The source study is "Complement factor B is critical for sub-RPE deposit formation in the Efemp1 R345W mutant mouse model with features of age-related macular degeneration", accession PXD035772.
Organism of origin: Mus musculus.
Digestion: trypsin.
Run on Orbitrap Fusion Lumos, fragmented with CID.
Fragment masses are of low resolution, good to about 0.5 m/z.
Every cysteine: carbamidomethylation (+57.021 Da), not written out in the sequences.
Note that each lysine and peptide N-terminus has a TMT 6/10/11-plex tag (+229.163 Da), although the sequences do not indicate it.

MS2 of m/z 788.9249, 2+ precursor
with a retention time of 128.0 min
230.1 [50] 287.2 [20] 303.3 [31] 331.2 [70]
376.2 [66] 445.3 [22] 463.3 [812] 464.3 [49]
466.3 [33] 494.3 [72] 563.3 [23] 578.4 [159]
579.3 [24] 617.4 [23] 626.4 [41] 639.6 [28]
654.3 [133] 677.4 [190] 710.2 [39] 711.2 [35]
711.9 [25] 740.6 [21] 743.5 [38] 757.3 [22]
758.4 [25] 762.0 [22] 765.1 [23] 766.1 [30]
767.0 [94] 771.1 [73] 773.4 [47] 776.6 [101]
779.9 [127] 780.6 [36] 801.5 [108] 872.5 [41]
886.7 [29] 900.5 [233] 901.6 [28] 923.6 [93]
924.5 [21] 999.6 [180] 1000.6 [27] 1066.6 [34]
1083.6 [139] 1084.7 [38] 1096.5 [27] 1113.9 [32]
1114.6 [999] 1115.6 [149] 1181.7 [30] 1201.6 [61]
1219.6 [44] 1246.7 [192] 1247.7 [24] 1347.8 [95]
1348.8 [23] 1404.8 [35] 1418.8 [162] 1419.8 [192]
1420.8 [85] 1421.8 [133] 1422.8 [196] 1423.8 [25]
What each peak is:
* 376.2 = y1 +K
* 463.3 = y2 +S
* 578.4 = y3 +D
* 677.4 = y4 +V
* 776.6 = y5 +V
* 923.6 = y6 +F
* 1083.6 = y7 +C
* 1246.7 = y8 +Y
* 331.2 = b1 +T
* 494.3 = b2 +Y
* 654.3 = b3 +C
* 801.5 = b4 +F
* 900.5 = b5 +V
* 999.6 = b6 +V
* 1114.6 = b7 +D
* 1201.6 = b8 +S
* 445.3 = y2-H2O
* 1066.6 = y7-NH3
* 1096.5 = b7-H2O
* 303.3 = a1
* 466.3 = a2
* 626.4 = a3
* 773.4 = a4
* 872.5 = a5
* 779.9 = p-H2O++
* 464.3 = y2 iso1
* 579.3 = y3 iso1
* 901.6 = b5 iso1
* 924.5 = y6 iso1
* 1000.6 = b6 iso1
* 1084.7 = y7 iso1
* 1115.6 = b7 iso1
* 1247.7 = y8 iso1
What it could be:
1. TYCFVVDSK 0.99
Mods: only the fixed ones
Calculated mass: 1575.8373 Da
Precursor mass error: -1.3 ppm
Explained intensity: 72%
Bond coverage: 8 of 8
Protein match: Myosin-3 (Myh3, P13541)
Species: Mus musculus
Neutral mass: 1575.835 Da